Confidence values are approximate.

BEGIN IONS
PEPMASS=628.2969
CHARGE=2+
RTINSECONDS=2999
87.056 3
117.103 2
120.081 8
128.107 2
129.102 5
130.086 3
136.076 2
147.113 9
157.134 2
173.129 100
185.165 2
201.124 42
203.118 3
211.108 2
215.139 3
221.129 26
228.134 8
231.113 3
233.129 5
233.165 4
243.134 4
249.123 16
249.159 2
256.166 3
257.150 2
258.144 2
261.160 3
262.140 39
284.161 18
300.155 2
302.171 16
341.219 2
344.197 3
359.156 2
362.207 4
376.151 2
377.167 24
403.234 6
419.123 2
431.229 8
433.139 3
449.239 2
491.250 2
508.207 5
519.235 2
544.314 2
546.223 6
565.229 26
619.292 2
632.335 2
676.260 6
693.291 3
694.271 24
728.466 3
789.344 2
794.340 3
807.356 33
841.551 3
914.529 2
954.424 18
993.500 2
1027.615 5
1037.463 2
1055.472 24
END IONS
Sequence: SLTFLEGMN[Deamidated]DK
Confidence: 0.99
Share of listed intensity explained: 86%
Backbone bonds with an ion: 9 of 10
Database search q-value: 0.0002
Protein: Slr0552 protein (slr0552, Q55514)
Location: 79-89
Neutral mass: 1254.579 Da
Peak annotations:
a2	173.129
b2	201.124
y2	262.140
y7	807.356
y5	565.229
internal-TF-28	221.129
y9	1055.472
y3	377.167
y6	694.271
y8	954.424
b3-18	284.161
internal-TF	249.123
b3	302.171
y1	147.113
immonium F	120.081
b4-18	431.229
y6-18	676.260
y1-18	129.102
y4	508.207
internal-FL-28	233.165
internal-LE	243.134
internal-LTF	362.207
internal-EGMN[Deamidated]	433.139
y1-17	130.086
internal-TF-18	231.113
internal-FL	261.160
internal-LT	215.139
internal-LTF-18	344.197
b5-18	544.314
internal-LEG	300.155
prec-18^2	619.292
internal-GMN[Deamidated]D	419.123
y9-18^2	519.235
y3-18	359.156
b4	449.239
internal-TFLE	491.250
y9-18	1037.463
y7-18	789.344

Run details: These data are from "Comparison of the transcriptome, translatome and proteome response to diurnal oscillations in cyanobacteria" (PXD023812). Organism: Synechocystis sp. PCC 6803 substr. GT-I. Conditions of this sample: strain: PCC 6803 substrain GT-I; material: cells; medium: BG-11; setting: turbidostat photobioreactor, artificial day-night light regime, 7% CO2. Digestion was done with trypsin. How were the spectra acquired? On Q Exactive HF, using HCD.